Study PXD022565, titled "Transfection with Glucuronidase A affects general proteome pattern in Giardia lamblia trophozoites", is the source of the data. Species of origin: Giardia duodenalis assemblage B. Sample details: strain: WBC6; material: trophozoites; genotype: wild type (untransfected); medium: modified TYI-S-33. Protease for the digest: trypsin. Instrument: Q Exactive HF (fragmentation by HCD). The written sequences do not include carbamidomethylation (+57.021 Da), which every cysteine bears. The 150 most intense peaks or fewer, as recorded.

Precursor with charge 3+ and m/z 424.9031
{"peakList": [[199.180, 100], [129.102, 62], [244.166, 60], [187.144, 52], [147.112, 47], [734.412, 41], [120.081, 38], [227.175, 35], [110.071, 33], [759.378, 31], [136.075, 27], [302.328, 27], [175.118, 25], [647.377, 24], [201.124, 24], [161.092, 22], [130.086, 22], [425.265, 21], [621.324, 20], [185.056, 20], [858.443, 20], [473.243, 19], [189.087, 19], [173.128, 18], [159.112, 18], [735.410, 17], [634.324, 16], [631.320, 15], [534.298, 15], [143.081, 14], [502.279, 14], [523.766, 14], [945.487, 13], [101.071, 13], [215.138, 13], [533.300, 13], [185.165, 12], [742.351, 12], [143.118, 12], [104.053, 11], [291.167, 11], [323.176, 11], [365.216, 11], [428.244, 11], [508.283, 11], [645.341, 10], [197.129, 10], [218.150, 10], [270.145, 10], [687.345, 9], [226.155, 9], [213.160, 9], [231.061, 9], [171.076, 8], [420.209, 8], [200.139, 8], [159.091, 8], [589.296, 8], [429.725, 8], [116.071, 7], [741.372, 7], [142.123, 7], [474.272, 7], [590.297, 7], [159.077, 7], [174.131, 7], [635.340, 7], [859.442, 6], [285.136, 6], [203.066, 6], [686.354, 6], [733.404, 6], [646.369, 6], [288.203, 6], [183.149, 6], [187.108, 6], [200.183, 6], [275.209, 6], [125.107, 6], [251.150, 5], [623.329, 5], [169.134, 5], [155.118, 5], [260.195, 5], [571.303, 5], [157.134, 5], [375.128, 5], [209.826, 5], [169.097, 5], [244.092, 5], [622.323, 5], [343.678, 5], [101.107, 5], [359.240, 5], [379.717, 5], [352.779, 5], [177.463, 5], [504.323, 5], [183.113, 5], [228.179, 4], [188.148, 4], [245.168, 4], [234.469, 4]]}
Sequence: ILTSVQEHFAK
Match probability: 99%
Modified residues: none
Chemical formula: C58H93N15O17
Calculated mass: 1271.6874 Da
Error: +0.1 ppm
Explained intensity: 41%
Bond coverage: 9 of 10
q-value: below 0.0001
Protein match: CCT-beta (QR46_4796, A0A132NMI2)
Residues: 111-121
Taxon: Giardia duodenalis
Measured neutral mass: 1271.687 Da
Order taken from the database: none
Peak identities:
147.112	y1
218.150	y2
365.216	y3
183.113	y3^2+
502.279	y4
631.320	y5
759.378	y6
858.443	y7
429.725	y7^2+
945.487	y8
473.243	y8^2+
523.766	y9^2+
227.175	b2
129.102	y1-H2O
130.086	y1-NH3
200.139	y2-H2O
201.124	y2-NH3
741.372	y6-H2O
742.351	y6-NH3
571.303	y10-H2O^2+
199.180	a2
101.071	imm(Q)
101.107	imm(K)
110.071	imm(H)
120.081	imm(F)
200.183	a2 isotope
228.179	b2 isotope
859.442	y7 isotope